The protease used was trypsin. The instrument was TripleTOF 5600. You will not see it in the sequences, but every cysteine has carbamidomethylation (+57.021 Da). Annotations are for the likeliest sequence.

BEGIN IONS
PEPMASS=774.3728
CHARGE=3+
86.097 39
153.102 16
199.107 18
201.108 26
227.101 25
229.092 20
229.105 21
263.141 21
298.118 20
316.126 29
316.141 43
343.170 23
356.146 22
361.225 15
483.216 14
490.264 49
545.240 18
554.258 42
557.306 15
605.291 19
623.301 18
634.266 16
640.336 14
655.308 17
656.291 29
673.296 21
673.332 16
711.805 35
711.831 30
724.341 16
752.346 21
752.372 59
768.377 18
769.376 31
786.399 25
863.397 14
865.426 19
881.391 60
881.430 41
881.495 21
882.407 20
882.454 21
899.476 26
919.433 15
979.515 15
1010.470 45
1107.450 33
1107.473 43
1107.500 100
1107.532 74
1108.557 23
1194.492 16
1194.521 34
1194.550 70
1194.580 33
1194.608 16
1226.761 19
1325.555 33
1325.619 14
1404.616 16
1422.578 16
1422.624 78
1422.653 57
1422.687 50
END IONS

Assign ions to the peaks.
361.225 y3 +VSR | 490.264 y4 +E | 605.291 y5 +D | 752.346 y6 +F | 881.391 y7 +E | 1107.500 y9 +PE | 554.258 y9++ | 1194.521 y10 +S | 1325.555 y11 +M | 1422.624 y12 +P | 711.805 y12++ | 786.399 b7 | 899.476 b8 +L | 863.397 y7-H2O | 545.240 y9-H2O++ | 1404.616 y12-H2O | 655.308 b6-H2O | 656.291 b6-NH3 | 769.376 b7-NH3 | 882.454 b8-NH3 | 979.515 b9-NH3 | 1422.687 b13-H2O | 768.377 precursor-H2O+++ | 199.107 int. PE-CO | 227.101 int. PE | 356.146 int. PEE | 86.097 Imm-L/I

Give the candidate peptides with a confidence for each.
LQTTDNLLPMSPEEFDEVSR
Estimated confidence: probable, 95%

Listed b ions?
b7 and b8.

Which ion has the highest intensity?
That peak, m/z 1107.500, is y9: the last 9 residues (PEEFDEVSR), charge 1+.